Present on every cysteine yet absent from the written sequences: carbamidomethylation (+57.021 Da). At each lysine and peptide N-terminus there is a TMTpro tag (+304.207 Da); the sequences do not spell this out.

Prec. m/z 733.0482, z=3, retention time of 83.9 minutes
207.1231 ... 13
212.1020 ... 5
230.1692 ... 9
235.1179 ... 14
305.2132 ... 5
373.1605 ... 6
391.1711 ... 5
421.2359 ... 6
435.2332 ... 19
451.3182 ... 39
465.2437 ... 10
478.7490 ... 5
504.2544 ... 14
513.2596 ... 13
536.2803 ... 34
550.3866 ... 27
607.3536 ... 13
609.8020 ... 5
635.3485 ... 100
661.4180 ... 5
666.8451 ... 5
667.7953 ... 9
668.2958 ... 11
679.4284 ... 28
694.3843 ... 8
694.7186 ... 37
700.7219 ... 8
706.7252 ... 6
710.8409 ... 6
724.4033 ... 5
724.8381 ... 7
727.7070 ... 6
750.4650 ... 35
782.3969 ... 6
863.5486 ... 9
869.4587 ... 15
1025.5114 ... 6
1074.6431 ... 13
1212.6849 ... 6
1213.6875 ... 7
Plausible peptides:
1) CAVPHSS[Phospho]PNLAEVK (very high)
Precursor mass error: -1.4 ppm
Bonds covered: 11 of 13
Neutral mass: 2196.123 Da
Peaks accounted for:
207.1231 ... 13 <internal-PH-CO>
212.1020 ... 5 <internal-PN>
230.1692 ... 9 <?>
235.1179 ... 14 <internal-PH>
305.2132 ... 5 <whole tag>
373.1605 ... 6 <?>
391.1711 ... 5 <?>
421.2359 ... 6 <?>
435.2332 ... 19 <b5 2+>
451.3182 ... 39 <y1>
465.2437 ... 10 <b1>
478.7490 ... 5 <b6 2+>
504.2544 ... 14 <?>
513.2596 ... 13 <b7-H3PO4 2+>
536.2803 ... 34 <b2>
550.3866 ... 27 <y2>
607.3536 ... 13 <a3>
609.8020 ... 5 <?>
635.3485 ... 100 <b3>
661.4180 ... 5 <y3-H2O>
666.8451 ... 5 <?>
667.7953 ... 9 <b9 2+>
668.2958 ... 11 <b9 2+ 13C>
679.4284 ... 28 <y3>
694.3843 ... 8 <?>
694.7186 ... 37 <?>
700.7219 ... 8 <?>
706.7252 ... 6 <?>
710.8409 ... 6 <?>
724.4033 ... 5 <?>
724.8381 ... 7 <?>
727.7070 ... 6 <?>
750.4650 ... 35 <y4>
782.3969 ... 6 <?>
863.5486 ... 9 <y5>
869.4587 ... 15 <b5>
1025.5114 ... 6 <b7-H3PO4>
1074.6431 ... 13 <y7>
1212.6849 ... 6 <?>
1213.6875 ... 7 <?>

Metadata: TMT-labelled peptides enriched for phosphopeptides (pS/pT/pY), fractionated, analysed by LC-MS with a 180 min gradient. Experimental condition: fraction: 1. The digest was prepared with trypsin. Fragmentation by HCD.